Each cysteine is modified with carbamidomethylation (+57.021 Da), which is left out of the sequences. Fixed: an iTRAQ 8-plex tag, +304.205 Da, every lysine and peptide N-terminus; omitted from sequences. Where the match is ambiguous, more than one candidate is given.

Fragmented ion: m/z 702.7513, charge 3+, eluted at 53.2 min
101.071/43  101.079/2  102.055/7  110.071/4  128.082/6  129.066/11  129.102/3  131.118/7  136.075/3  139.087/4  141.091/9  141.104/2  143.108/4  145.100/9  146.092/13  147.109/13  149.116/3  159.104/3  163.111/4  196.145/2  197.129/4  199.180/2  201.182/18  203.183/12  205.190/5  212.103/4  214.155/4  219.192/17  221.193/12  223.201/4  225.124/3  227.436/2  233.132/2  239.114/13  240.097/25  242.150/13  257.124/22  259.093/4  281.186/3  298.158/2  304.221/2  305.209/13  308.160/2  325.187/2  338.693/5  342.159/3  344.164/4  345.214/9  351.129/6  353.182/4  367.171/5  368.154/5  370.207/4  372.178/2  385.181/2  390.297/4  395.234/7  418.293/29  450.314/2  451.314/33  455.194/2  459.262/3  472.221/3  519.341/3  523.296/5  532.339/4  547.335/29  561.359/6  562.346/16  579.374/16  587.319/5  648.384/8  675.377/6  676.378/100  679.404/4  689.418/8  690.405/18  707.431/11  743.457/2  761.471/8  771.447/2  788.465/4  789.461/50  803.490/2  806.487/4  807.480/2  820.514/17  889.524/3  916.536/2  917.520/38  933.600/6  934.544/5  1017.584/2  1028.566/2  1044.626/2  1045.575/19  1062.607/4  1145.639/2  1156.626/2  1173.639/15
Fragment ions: 676.378 b3; 789.461 b4; 101.071 immonium Q; 917.520 b5; 451.314 y1; 547.335 b2; 418.293 b1; 257.124 internal QQ; 1045.575 b6; 690.405 y3-NH3; 820.514 y4; 579.374 y2; 562.346 y2-NH3; 1173.639 b7; 305.209 whole tag; 242.150 internal IQ; 707.431 y3; 648.384 a3; 689.418 y3-H2O; 761.471 a4; 102.055 immonium E; 933.600 y5; 561.359 y2-H2O; 390.297 a1; 370.207 internal IQQ; 259.093 internal EE; 214.155 internal IQ-CO; 889.524 a5; 519.341 a2; 1145.639 a7; 771.447 b4-H2O; 803.490 y4-NH3; 1017.584 a6; 385.181 internal QQQ; 1044.626 y6-NH3
Proposed sequence: LEEIQQQILQQK
P(correct): 0.99
Precursor error: +0.7 ppm
Intensity explained: 61%
Residues the ladder does not order: none

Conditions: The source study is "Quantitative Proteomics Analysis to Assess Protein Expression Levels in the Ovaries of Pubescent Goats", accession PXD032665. Material from Capra hircus was analysed. Recorded for this sample: strain: Anhui white goat; material: ovary; itraq mix: prepubertal and pubertal ovaries. Proteins were cut into peptides with trypsin. Source instrument: Q Exactive HF.